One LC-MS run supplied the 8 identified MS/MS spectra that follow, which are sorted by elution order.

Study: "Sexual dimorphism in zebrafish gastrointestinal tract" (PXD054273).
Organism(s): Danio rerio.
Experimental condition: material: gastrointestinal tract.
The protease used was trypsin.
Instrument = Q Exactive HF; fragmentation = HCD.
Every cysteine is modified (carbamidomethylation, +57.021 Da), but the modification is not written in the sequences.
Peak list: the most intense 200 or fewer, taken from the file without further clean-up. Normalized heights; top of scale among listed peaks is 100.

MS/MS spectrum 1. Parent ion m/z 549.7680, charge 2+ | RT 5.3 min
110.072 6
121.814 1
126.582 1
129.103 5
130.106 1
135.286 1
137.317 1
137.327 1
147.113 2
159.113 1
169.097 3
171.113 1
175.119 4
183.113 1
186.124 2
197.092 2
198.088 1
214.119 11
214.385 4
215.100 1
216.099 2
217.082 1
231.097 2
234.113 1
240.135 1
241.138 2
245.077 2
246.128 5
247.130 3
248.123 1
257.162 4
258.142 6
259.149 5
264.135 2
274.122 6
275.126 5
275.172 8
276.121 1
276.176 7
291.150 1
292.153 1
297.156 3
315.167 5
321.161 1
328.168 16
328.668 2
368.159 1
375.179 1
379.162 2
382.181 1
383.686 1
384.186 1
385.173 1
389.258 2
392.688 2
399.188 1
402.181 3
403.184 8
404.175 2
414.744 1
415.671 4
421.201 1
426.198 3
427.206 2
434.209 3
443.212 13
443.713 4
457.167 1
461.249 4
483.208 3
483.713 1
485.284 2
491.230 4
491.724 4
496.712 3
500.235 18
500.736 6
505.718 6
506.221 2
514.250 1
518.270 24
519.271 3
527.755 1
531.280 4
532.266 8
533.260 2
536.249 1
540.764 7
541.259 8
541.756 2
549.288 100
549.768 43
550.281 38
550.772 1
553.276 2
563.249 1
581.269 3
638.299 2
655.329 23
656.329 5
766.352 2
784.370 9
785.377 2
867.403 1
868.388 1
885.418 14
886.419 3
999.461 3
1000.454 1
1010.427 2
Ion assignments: 175.119 y1, 461.249 y4, 518.270 y5, 655.329 y6, 328.168 y6(2+), 784.370 y7, 392.688 y7(2+), 885.418 y8, 443.212 y8(2+), 999.461 y9, 500.235 y9(2+), 214.119 b2, 315.167 b3, 581.269 b5, 383.686 y7-18(2+), 867.403 y8-18, 868.388 y8-17, 434.209 y8-18(2+), 491.230 y9-18(2+), 491.724 y9-17(2+), 197.092 b2-17, 297.156 b3-18, 426.198 b4-18, 403.184 b8-18(2+), 186.124 a2, 553.276 a5, 540.764 precursor-18(2+), 541.259 precursor-17(2+), 549.768 precursor(2+), 198.088 internal-NT-18, 216.099 internal-NT, 231.097 internal-TE, 368.159 internal-TEH, 110.072 immonium H, 328.668 y6(2+) M+1, 384.186 y7-18(2+) M+1, 443.713 y8(2+) M+1, 500.736 y9(2+) M+1, 519.271 y5 M+1, 541.756 precursor-17(2+) M+1, 656.329 y6 M+1, 785.377 y7 M+1, 886.419 y8 M+1
Peptide: VNTEHGGQTR
Reliability: very strong
Molecular formula: C43H71N17O17; Calculated mass: 1097.5214 Da

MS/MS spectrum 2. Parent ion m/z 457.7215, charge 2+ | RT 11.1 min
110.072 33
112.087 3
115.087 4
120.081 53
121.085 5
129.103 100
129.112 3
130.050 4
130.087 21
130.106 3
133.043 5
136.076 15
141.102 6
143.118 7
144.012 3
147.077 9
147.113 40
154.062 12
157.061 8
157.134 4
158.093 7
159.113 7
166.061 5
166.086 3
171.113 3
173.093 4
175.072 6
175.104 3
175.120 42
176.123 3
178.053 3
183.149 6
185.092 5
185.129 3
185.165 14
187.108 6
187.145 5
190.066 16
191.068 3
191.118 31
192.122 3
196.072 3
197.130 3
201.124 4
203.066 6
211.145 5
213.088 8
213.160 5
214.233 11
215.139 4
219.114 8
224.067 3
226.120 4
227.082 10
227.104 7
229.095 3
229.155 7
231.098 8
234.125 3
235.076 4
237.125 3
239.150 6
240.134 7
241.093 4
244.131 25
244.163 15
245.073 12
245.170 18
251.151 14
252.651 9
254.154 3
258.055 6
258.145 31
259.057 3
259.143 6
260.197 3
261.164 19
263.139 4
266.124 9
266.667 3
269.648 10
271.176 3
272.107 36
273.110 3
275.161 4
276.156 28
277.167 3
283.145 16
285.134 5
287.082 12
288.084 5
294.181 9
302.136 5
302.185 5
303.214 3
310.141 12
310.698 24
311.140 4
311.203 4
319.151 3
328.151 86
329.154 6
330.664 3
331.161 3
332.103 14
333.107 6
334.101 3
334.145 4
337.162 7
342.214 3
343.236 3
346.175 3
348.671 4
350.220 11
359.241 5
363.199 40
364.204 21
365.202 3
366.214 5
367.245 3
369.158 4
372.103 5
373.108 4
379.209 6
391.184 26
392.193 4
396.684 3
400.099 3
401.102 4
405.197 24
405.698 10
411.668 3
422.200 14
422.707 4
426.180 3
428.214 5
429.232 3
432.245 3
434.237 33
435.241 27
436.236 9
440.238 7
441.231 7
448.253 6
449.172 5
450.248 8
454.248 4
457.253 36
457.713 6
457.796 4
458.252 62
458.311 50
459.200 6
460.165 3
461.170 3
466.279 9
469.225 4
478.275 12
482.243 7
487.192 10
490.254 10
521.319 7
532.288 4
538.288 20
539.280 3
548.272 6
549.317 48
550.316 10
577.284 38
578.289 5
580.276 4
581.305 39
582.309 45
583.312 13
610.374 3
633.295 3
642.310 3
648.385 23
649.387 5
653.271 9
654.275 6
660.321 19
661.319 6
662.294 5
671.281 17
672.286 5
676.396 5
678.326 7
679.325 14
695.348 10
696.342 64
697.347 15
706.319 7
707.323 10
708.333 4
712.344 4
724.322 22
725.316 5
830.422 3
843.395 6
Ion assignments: 175.120 y1, 303.214 y2, 466.279 y3, 581.305 y4, 696.342 y5, 348.671 y5(2+), 843.395 y6, 422.200 y6(2+), 219.114 b2, 334.145 b3, 449.172 b4, 158.093 y1-17, 678.326 y5-18, 191.118 a2, 112.087 immonium R-17, 120.081 immonium F, 136.076 immonium Y, 121.085 immonium F M+1, 176.123 y1 M+1, 192.122 a2 M+1, 697.347 y5 M+1
Peptide: AFDDYKR
Reliability: very strong
Molecular formula: C41H59N11O13; Calculated mass: 913.4294 Da; Species: Danio rerio
Probable second peptide in the scan: VLHQAVM(ox)SVDEK/3 at m/z 457.90, with 147.113 y1, 213.160 b2, 276.156 y2, 350.220 b3, 391.184 y3, 490.254 y4, 549.317 b5, 577.284 y5, 648.385 b6, 724.322 y6

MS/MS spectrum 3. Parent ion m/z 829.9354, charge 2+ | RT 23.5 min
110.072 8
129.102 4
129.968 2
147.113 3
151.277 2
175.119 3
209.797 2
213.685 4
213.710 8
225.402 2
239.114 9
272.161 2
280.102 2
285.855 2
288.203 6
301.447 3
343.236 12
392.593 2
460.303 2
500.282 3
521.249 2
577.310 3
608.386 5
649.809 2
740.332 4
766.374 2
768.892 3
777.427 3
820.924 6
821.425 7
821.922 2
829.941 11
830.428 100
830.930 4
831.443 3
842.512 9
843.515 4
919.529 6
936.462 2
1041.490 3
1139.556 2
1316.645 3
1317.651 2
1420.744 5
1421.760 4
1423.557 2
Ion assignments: 147.113 y1, 343.236 y3, 608.386 y5, 919.529 y8, 1420.744 y12, 239.114 b2, 740.332 b6, 936.462 b8, 1316.645 b11, 129.102 y1-18, 649.809 b11-18(2+), 820.924 precursor-18(2+), 821.425 precursor-17(2+), 577.310 internal-PVDHK, 110.072 immonium H, 821.922 precursor-17(2+) M+1, 1317.651 b11 M+1
Peptide: HTWDSLPVDHKPVK
Reliability: strong
Molecular formula: C76H115N21O21; Calculated mass: 1657.8576 Da; Species: Danio rerio

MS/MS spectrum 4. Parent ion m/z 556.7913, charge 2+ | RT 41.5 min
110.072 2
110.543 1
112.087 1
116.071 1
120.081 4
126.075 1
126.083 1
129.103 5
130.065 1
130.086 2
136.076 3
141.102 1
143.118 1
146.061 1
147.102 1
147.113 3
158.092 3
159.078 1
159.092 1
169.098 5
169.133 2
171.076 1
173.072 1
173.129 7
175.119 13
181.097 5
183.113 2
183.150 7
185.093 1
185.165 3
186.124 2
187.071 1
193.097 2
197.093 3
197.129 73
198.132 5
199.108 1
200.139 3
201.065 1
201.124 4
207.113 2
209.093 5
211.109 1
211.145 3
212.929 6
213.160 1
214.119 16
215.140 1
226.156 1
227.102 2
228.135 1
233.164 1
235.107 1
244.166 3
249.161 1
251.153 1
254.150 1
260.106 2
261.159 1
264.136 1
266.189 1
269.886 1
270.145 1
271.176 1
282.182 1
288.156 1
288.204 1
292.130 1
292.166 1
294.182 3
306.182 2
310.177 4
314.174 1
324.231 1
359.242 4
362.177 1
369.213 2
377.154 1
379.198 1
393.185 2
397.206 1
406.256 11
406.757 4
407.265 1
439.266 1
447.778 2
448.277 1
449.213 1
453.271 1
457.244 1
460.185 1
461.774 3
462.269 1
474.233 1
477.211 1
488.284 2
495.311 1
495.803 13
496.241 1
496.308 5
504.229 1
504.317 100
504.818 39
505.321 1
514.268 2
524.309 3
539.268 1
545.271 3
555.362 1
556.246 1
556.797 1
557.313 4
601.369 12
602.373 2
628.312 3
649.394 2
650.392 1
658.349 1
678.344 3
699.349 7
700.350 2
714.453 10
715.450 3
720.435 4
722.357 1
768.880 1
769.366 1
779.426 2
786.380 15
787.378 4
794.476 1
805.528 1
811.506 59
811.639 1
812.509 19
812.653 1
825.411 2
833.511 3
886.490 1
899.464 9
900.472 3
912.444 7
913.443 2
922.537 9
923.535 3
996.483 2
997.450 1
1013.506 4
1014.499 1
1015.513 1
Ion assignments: 147.113 y1, 310.177 y2, 457.244 y3, 514.268 y4, 628.312 y5, 699.349 y6, 786.380 y7, 899.464 y8, 1013.506 y9, 214.119 b2, 129.103 y1-18, 130.086 y1-17, 292.166 y2-18, 996.483 y9-17, 197.093 b2-17, 397.206 b4-17, 186.124 a2, 120.081 immonium F, 136.076 immonium Y, 700.350 y6 M+1, 787.378 y7 M+1, 900.472 y8 M+1
Peptide: VNLSANGFYK
Reliability: very strong
Molecular formula: C51H77N13O15; Calculated mass: 1111.5662 Da; Species: Danio rerio

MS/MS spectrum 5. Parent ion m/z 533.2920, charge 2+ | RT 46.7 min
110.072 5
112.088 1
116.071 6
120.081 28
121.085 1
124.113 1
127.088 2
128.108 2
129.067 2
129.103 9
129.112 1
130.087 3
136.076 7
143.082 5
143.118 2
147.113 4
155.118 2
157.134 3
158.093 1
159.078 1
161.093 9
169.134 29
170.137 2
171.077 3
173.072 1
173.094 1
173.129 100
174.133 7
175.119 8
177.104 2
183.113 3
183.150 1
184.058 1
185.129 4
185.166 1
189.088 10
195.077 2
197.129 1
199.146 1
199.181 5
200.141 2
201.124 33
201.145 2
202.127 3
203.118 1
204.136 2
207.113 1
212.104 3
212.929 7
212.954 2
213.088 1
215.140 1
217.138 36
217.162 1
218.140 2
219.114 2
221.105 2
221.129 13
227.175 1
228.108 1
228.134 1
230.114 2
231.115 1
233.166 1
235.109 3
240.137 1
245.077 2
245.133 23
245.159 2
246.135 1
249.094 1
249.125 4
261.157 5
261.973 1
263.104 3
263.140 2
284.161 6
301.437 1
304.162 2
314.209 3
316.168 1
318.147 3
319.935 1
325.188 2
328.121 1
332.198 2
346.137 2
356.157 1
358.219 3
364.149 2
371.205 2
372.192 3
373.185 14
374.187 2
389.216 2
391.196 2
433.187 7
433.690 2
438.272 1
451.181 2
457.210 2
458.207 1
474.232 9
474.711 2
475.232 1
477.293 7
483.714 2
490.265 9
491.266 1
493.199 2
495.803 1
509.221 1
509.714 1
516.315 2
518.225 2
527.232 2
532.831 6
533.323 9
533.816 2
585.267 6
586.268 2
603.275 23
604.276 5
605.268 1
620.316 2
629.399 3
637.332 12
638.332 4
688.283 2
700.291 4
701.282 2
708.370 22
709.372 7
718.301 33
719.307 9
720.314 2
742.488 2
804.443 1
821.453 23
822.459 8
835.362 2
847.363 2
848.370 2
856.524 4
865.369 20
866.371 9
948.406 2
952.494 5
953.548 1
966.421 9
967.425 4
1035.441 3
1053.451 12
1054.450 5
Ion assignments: 147.113 y1, 261.157 y2, 389.216 y3, 490.265 y4, 637.332 y5, 708.370 y6, 821.453 y7, 952.494 y8, 245.133 b2, 358.219 b3, 129.103 y1-18, 130.087 y1-17, 371.205 y3-18, 372.192 y3-17, 217.138 a2, 316.168 internal-MIA, 332.198 internal-IAF, 120.081 immonium F, 121.085 immonium F M+1, 218.140 a2 M+1, 246.135 b2 M+1, 491.266 y4 M+1, 638.332 y5 M+1, 709.372 y6 M+1, 822.459 y7 M+1
Peptide: LMIAFTQNK
Reliability: very strong
Molecular formula: C48H80N12O13S; Calculated mass: 1064.5689 Da; Species: Danio rerio

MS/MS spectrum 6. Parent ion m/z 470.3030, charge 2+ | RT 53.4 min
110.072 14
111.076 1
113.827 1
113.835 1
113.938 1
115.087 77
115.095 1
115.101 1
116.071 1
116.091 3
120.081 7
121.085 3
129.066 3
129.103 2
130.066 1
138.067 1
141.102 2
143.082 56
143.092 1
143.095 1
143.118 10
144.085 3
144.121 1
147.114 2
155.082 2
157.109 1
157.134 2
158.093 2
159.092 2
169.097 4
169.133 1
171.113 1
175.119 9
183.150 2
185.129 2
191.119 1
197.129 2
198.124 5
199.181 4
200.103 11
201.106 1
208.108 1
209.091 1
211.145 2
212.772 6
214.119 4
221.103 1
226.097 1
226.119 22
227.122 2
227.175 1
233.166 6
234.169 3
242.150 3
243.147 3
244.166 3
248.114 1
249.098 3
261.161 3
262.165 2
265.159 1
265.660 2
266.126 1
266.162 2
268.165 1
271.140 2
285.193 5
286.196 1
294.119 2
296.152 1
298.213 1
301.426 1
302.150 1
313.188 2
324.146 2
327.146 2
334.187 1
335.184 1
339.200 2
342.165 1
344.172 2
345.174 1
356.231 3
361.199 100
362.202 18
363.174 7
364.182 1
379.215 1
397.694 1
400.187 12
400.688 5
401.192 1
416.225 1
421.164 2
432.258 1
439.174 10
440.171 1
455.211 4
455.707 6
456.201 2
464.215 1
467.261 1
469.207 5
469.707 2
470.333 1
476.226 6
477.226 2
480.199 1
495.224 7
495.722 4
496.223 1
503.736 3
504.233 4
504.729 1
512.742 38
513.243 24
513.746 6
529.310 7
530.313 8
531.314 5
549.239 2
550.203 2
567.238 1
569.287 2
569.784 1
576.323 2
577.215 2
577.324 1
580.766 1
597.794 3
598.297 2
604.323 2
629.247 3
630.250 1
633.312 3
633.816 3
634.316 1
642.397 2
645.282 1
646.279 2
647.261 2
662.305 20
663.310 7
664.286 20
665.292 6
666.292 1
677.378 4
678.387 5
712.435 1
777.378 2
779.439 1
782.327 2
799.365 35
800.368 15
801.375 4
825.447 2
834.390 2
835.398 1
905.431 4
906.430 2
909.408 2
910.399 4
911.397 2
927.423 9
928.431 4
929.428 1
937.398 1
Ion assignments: 175.119 y1, 416.225 y4, 529.310 y5, 265.159 y5(2+), 642.397 y6, 185.129 b2, 298.213 b3, 157.109 y1-18, 158.093 y1-17, 200.103 y4-17(2+), 313.188 y6-17(2+), 157.134 a2
Peptide: LALLLSPGR
Reliability: strong
Molecular formula: C43H78N12O11; Calculated mass: 938.5913 Da; Species: Danio rerio

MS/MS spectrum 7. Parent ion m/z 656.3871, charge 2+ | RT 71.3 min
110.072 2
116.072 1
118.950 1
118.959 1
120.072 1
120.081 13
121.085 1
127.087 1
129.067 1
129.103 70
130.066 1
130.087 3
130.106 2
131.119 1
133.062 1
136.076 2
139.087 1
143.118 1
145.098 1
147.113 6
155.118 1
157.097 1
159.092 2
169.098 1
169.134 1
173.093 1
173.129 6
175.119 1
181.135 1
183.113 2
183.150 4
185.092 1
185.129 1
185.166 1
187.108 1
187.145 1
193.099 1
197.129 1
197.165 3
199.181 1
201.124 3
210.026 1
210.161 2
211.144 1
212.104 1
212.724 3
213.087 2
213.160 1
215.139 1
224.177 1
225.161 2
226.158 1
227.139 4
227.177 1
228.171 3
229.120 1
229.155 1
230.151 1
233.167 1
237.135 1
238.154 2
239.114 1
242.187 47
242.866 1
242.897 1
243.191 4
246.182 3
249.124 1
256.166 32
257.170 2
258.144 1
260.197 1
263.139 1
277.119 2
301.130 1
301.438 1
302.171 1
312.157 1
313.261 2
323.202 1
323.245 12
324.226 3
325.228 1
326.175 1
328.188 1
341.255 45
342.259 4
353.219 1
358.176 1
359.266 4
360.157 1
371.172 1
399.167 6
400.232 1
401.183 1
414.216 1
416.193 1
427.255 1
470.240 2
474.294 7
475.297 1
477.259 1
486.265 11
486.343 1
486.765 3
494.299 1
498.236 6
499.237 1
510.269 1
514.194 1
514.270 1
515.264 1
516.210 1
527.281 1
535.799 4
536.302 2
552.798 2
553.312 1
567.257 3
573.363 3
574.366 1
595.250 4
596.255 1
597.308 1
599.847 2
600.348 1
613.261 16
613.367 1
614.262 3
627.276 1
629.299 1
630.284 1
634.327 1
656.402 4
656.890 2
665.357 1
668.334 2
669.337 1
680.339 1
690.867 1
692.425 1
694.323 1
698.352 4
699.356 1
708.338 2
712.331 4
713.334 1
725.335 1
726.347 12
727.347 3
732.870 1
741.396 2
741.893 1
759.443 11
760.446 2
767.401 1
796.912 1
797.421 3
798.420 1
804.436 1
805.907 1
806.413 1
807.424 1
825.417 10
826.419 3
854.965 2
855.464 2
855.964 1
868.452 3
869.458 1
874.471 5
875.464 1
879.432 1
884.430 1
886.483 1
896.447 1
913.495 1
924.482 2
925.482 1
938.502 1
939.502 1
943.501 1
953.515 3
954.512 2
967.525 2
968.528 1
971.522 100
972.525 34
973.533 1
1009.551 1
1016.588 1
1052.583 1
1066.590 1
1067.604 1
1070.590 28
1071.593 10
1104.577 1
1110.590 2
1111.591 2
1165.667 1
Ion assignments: 147.113 y1, 246.182 y2, 359.266 y3, 474.294 y4, 573.363 y5, 759.443 y6, 874.471 y7, 971.522 y8, 486.265 y8(2+), 1070.590 y9, 535.799 y9(2+), 599.847 y10(2+), 242.187 b2, 341.255 b3, 953.515 b8, 477.259 b8(2+), 1066.590 b9, 1165.667 b10, 129.103 y1-18, 130.087 y1-17, 228.171 y2-18, 229.155 y2-17, 1052.583 y9-18, 527.281 y9-17(2+), 224.177 b2-18, 225.161 b2-17, 323.245 b3-18, 324.226 b3-17, 313.261 a3, 169.134 internal-VP-28, 185.092 internal-PD-28, 185.166 internal-IV-28, 197.129 internal-VP, 213.087 internal-PD, 213.160 internal-IV, 229.120 internal-DI, 312.157 internal-VPD, 328.188 internal-VDI, 399.167 internal-PDW, 401.183 internal-DWV, 427.255 internal-VDIV, 498.236 internal-VPDW, 514.270 internal-WVDI, 516.210 internal-DWVD, 613.261 internal-PDWVD, 726.347 internal-PDWVDI, 159.092 immonium W, 130.106 y1-18 M+1, 243.191 b2 M+1, 325.228 b3-17 M+1, 342.259 b3 M+1, 475.297 y4 M+1, 486.765 y8(2+) M+1, 499.237 internal-VPDW M+1, 536.302 y9(2+) M+1, 574.366 y5 M+1, 600.348 y10(2+) M+1, 614.262 internal-PDWVD M+1, 727.347 internal-PDWVDI M+1, 760.446 y6 M+1, 954.512 b8 M+1, 972.525 y8 M+1, 973.533 y8 M+2, 1071.593 y9 M+1
Peptide: LKVPDWVDIVK
Reliability: very strong
Molecular formula: C63H102N14O16; Calculated mass: 1310.7598 Da; Species: Danio rerio
Probable second peptide in the scan: TVTAMDVVYALK/2 at m/z 655.86, with 201.124 b2, 260.197 y2, 302.171 b3, 494.299 y4, 938.502 y8, 1110.590 y10

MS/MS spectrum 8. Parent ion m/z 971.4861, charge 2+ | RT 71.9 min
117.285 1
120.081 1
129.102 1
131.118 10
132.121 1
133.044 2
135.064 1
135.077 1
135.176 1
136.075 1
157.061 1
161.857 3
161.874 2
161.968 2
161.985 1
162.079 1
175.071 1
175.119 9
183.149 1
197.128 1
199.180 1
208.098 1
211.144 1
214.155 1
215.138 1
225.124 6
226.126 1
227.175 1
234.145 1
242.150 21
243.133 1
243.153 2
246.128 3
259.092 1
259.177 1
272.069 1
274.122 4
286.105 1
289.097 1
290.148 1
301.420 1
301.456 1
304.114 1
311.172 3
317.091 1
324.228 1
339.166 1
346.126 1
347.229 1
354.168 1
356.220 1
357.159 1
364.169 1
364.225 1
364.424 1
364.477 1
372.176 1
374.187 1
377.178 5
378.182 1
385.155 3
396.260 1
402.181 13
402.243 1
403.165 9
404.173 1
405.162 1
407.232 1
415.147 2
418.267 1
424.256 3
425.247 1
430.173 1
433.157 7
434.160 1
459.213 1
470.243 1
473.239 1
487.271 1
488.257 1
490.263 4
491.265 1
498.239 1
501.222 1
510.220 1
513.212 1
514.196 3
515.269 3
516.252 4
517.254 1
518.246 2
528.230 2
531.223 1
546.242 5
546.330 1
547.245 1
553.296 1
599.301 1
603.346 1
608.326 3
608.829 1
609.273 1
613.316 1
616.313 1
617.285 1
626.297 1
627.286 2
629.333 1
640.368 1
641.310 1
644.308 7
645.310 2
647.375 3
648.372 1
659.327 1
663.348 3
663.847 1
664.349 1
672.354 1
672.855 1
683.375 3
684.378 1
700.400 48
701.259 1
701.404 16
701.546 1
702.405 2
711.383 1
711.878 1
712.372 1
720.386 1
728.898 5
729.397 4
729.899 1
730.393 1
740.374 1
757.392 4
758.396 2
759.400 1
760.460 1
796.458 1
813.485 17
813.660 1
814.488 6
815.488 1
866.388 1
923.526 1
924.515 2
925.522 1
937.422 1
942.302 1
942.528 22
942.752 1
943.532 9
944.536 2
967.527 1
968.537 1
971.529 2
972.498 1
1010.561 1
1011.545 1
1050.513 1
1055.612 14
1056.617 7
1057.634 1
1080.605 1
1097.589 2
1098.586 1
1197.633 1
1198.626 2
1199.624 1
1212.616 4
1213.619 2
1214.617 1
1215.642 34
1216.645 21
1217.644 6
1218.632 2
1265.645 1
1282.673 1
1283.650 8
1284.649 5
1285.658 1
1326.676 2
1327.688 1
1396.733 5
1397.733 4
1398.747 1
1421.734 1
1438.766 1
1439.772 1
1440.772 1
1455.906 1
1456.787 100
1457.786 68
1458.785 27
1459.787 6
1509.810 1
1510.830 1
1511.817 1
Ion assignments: 234.145 y2, 347.229 y3, 418.267 y4, 546.330 y5, 647.375 y6, 760.460 y7, 923.526 y8, 1010.561 y9, 1097.589 y10, 1212.616 y11, 1283.650 y12, 1396.733 y13, 1509.810 y14, 175.071 b2, 304.114 b3, 433.157 b4, 546.242 b5, 659.327 b6, 129.102 y1-18, 1265.645 y12-18, 157.061 b2-18, 286.105 b3-18, 415.147 b4-18, 528.230 b5-18, 641.310 b6-18, 405.162 a4, 518.246 a5, 136.075 immonium Y, 434.160 b4 M+1, 547.245 b5 M+1, 1098.586 y10 M+1, 1213.619 y11 M+1, 1214.617 y11 M+2, 1284.649 y12 M+1, 1285.658 y12 M+2, 1397.733 y13 M+1, 1398.747 y13 M+2
Peptide: SSEEIIADSSYLTQALSK
Reliability: strong
Molecular formula: C83H136N20O33; Calculated mass: 1940.9579 Da; Species: Danio rerio